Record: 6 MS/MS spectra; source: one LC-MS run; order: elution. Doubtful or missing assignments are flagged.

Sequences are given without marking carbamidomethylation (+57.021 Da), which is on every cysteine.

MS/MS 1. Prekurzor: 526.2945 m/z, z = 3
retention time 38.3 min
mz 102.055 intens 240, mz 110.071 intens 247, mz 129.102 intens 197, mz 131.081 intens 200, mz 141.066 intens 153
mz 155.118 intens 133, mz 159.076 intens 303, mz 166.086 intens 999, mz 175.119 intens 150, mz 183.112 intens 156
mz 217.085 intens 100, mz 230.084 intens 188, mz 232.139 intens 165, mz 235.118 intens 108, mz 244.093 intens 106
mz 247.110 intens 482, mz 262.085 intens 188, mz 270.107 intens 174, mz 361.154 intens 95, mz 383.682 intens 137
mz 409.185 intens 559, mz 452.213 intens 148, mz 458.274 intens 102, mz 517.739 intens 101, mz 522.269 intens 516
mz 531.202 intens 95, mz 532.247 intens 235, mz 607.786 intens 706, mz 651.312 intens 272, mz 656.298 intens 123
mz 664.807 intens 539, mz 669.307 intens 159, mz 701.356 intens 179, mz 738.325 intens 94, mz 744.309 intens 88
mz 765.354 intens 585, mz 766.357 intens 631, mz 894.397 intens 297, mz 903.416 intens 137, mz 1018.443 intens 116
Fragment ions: nothing assigned
Rank 1: none found
A peptide near this m/z would explain some peaks: ASENELSM[Oxidation]R/2 at m/z 526.74, with 159.076 b_2 | 175.119 y_1 | 409.185 y_3 | 522.269 y_4 | 531.202 b_5 | 651.312 y_5 | 765.354 y_6 | 894.397 y_7

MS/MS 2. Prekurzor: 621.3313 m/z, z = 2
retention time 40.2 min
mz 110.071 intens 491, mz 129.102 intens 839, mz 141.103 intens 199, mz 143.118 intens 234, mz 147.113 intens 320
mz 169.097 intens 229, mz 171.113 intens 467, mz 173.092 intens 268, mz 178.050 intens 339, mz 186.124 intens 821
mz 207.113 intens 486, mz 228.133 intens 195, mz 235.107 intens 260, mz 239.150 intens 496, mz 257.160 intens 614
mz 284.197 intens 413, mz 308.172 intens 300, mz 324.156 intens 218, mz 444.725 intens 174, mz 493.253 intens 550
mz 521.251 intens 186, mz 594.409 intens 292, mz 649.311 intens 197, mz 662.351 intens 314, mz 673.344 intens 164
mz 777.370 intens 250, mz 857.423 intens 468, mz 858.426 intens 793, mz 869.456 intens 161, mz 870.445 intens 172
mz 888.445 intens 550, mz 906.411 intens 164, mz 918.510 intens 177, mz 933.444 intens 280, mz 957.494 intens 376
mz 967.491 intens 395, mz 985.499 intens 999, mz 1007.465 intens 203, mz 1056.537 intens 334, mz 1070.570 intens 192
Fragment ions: 129.102 y_1-H2O | 147.113 y_1 | 186.124 y_2-H2O | 239.150 b_2-H2O | 257.160 b_2 | 444.725 y_11^2 | 493.253 y_12^2 | 870.445 y_11-H2O | 888.445 y_11 | 967.491 y_12-H2O | 985.499 y_12
Rank 1: KQPPGSGGKGSGGK (60%) / another sequence or form (40%)

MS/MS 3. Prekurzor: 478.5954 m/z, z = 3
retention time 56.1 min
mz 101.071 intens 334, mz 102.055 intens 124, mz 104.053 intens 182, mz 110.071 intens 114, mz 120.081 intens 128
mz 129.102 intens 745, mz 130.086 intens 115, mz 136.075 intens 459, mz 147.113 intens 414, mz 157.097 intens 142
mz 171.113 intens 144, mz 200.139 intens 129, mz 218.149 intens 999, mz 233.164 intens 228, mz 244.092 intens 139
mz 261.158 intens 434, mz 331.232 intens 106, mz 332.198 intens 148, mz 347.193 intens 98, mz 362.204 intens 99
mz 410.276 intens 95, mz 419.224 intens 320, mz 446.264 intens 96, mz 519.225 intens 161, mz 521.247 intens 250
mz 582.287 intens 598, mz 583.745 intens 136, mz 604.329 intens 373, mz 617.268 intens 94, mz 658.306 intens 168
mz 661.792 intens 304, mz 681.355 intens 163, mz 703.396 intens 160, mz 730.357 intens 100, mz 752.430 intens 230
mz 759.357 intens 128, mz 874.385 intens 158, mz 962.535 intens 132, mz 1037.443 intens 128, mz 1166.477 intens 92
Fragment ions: nothing assigned
Rank 1: no peptide assigned
A peptide near this m/z would explain some peaks: IGVEYDTHGMTGR/3 at m/z 479.23, with 171.113 b_2 | 521.247 y_5 | 658.306 y_6 | 759.357 y_7 | 874.385 y_8 | 1037.443 y_9

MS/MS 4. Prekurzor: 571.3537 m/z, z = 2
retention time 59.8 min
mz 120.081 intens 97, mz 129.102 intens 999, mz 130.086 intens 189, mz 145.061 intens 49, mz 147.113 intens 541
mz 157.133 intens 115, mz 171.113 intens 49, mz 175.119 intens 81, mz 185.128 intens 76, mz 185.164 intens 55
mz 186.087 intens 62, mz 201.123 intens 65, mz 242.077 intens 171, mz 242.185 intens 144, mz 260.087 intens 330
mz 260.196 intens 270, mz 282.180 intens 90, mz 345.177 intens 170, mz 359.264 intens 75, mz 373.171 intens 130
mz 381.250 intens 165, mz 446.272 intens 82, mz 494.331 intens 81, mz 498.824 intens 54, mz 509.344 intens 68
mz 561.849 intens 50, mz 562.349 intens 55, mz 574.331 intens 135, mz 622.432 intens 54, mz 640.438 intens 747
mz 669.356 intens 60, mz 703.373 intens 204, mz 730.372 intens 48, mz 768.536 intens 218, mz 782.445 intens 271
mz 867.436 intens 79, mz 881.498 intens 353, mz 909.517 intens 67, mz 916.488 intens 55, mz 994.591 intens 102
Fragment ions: nothing assigned
Rank 1: none found
A peptide near this m/z would explain some peaks: ALKPLNASNVEQATVR/3 at m/z 570.99, with 175.119 y_1 | 185.128 b_2 | 446.272 y_4 | 574.331 y_5 | 703.373 y_6 | 909.517 b_9 | 916.488 y_8

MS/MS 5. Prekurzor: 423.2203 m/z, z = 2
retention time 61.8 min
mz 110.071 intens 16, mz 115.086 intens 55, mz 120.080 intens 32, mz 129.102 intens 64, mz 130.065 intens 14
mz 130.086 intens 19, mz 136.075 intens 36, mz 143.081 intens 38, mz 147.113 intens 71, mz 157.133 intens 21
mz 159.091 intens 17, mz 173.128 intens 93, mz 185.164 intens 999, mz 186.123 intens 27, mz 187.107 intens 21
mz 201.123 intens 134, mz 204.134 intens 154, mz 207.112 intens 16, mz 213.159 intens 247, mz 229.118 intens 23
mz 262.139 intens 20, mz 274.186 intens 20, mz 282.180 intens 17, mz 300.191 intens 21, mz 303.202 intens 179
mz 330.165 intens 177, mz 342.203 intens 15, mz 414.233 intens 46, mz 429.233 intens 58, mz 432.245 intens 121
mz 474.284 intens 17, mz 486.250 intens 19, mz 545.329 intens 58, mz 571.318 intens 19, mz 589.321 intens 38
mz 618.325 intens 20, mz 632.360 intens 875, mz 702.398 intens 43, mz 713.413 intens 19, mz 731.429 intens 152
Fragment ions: nothing assigned
Rank 1: no reliable match

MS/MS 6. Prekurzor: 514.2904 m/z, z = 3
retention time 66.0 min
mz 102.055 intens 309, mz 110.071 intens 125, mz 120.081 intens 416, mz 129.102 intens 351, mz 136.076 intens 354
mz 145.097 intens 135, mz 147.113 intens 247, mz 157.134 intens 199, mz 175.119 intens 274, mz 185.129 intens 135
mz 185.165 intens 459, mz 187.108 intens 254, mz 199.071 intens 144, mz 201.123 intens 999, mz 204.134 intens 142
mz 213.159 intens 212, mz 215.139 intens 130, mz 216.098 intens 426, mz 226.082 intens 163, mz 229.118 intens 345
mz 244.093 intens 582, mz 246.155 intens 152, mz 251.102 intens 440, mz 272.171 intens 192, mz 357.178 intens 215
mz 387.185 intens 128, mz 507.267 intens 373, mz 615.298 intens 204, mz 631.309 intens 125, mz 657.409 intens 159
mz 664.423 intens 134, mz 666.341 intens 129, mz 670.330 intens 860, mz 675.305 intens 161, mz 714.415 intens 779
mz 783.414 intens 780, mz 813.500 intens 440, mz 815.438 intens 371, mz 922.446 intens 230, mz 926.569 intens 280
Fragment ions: nothing assigned
Rank 1: unknown

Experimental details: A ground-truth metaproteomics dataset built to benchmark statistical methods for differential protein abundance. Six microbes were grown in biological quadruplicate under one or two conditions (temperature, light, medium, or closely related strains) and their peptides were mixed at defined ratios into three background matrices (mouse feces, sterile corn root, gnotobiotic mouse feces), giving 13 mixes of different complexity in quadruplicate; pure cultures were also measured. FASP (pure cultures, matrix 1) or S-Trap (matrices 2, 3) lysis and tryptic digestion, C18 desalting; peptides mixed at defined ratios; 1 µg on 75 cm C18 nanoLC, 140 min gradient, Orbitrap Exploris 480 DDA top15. Cleaved with trypsin. Mass spectrometer: Orbitrap Exploris 480. Fragmentation method: HCD.